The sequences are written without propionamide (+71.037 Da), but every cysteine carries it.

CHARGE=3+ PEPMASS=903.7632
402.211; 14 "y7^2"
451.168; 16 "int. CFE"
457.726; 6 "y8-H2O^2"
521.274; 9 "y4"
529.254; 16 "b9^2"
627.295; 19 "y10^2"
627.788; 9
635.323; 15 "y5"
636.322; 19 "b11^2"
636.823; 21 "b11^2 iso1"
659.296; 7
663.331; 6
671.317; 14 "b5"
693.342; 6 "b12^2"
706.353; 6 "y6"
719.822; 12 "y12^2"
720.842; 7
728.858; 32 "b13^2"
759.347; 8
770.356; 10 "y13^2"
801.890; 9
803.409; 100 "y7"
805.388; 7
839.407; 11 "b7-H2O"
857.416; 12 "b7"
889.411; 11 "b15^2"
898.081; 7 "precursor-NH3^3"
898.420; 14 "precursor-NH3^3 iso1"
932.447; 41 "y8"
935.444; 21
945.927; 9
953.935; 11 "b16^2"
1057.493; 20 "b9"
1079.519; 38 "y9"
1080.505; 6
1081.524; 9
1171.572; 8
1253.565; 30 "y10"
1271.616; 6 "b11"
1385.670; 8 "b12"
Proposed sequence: YHEQLSVAEITNACFEPANQM(+15.99)VK
Estimated probability: 0.99
Mods: oxidation on M21
Mass error: +3.8 ppm
Intensity explained: 83%
Backbone bonds with an ion: 13 of 22
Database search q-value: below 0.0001
Observed mass: 2708.268 Da

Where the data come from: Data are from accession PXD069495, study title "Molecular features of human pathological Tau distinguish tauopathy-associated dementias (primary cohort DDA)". Organism(s): Homo sapiens. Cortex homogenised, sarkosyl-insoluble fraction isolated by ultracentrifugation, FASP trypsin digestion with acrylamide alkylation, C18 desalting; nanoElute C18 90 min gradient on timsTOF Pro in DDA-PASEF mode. Proteolysis: trypsin. Instrument for these spectra: timsTOF Pro.